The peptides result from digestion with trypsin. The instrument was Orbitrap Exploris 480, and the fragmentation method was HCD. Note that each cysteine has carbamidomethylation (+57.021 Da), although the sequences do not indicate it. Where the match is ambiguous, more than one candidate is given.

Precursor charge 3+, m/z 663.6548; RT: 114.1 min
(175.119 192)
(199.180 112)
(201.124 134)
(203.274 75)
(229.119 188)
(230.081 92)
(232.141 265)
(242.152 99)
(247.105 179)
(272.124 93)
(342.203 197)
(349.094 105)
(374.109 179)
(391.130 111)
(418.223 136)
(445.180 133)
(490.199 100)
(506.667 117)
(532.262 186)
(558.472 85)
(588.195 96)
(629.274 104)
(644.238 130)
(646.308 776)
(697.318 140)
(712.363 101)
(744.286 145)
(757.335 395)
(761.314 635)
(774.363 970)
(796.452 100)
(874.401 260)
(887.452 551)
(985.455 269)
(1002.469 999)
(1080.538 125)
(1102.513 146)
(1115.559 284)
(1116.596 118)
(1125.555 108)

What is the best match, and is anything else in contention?
* QDM(ox)VDGVLLDIQNNWGR: firm, 99%

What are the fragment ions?
175.12: y1 | 201.12: internal LD-CO | 229.12: internal LD | 232.14: y2 | 242.15: internal IQ | 272.12: internal VDG | 342.20: internal LLD | 374.11: b3-NH3 | 391.13: b3 | 418.22: y3 | 490.20: b4 | 532.26: y4 | 588.20: b5-NH3 | 629.27: y5-NH3 | 644.24: b6-H2O | 646.31: y5 | 697.32: b7-CH4SO | 744.29: b7-NH3 | 757.34: y6-NH3 | 761.31: b7 | 774.36: y6 | 874.40: b8 | 887.45: y7 | 985.46: y8-NH3 | 1002.47: y8 | 1102.51: b10 | 1115.56: y9

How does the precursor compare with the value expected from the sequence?
That is an error of +0.2 ppm, since the calculated m/z is 663.6547.